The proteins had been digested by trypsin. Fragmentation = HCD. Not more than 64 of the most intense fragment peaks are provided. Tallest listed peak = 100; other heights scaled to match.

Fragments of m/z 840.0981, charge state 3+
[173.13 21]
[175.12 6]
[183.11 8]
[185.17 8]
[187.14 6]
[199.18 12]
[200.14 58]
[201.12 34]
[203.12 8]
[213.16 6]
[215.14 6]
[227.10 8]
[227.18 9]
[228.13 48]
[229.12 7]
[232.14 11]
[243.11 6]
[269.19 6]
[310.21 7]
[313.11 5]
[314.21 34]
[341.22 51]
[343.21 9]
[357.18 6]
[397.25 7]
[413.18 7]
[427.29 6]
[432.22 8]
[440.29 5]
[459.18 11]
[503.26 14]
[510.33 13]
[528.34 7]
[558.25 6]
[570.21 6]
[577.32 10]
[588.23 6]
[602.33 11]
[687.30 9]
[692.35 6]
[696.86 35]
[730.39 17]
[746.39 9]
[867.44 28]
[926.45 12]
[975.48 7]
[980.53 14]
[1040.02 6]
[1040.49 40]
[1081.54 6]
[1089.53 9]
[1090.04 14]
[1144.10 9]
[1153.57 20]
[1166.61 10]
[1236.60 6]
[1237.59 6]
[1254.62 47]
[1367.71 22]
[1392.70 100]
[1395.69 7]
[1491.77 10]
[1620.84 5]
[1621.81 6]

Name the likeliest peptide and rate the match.
NLIVESNQEVPEWLHQVAAEGR
Reliability: 99%
Alternative assignments: nothing close

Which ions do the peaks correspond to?
| m/z | ion |
|---|---|
| 175.12 | y1 |
| 185.17 | int(IV-CO) |
| 199.18 | int(LI-CO) |
| 200.14 | a2 |
| 213.16 | int(IV) |
| 227.10 | int(PE) |
| 227.18 | int(LI) |
| 228.13 | b2 |
| 229.12 | int(VE) |
| 232.14 | y2 |
| 243.11 | int(NQ) |
| 341.22 | b3 |
| 357.18 | int(QEV) |
| 413.18 | int(PEW) |
| 432.22 | y4 |
| 440.29 | b4 |
| 459.18 | int(ESNQ) |
| 503.26 | y5 |
| 602.33 | y6 |
| 696.86 | y12^2 |
| 730.39 | y7 |
| 746.39 | y13^2 |
| 867.44 | y8 |
| 975.48 | y17^2 |
| 980.53 | y9 |
| 1089.53 | y19^2 |
| 1090.04 | y19^2 13C |
| 1166.61 | y10 |
| 1392.70 | y12 |
| 1491.77 | y13 |
Probable second peptide in the scan: SIIITINSFDTELSK, 2+, precursor 840.96. Ions: b2 201.12, b3 314.21, b4 427.29, b5 528.34, y5 577.32, y6 692.35, y8 926.45, y9 1040.49, y10 1153.57, y11 1254.62, y12 1367.71